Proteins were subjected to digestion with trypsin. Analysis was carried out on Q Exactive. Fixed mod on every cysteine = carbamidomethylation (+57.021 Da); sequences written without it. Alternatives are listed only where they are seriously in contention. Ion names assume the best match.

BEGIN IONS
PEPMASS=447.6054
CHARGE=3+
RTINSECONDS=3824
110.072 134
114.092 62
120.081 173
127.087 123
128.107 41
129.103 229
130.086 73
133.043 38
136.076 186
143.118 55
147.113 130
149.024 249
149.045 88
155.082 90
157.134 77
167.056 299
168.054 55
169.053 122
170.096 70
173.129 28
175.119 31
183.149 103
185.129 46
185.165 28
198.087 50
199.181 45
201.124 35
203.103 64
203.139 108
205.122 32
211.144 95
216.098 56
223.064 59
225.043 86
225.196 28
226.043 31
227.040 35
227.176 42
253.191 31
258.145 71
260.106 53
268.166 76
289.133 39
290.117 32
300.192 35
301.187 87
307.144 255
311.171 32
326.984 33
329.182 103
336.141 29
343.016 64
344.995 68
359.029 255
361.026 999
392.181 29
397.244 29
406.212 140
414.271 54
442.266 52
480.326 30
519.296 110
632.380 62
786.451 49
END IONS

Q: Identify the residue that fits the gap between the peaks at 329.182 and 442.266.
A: The two peaks differ by 113.084; this matches leucine or isoleucine (L/I), residue mass 113.084.

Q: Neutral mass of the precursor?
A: Using (m/z − 1.00728) × 3, the mass is 1339.794 Da.

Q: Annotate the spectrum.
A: y1-H2O at 129.103; y1-NH3 at 130.086; imm C(cam) at 133.043; y1 at 147.113; a2 at 157.134; b2 at 185.129; y2-H2O at 289.133; y2-NH3 at 290.117; a4 at 301.187; y2 at 307.144; b4-H2O at 311.171; b4 at 329.182; y3 at 406.212; a5 at 414.271; b5 at 442.266; y4 at 519.296; y5 at 632.380; y7 at 786.451

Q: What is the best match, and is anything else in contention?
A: IASGLIGPLIVCK 99%

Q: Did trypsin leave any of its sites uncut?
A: Missed cleavages: none.

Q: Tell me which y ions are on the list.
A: y1, y2, y3, y4, y5 and y7.

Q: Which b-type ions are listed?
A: b2, b4 and b5.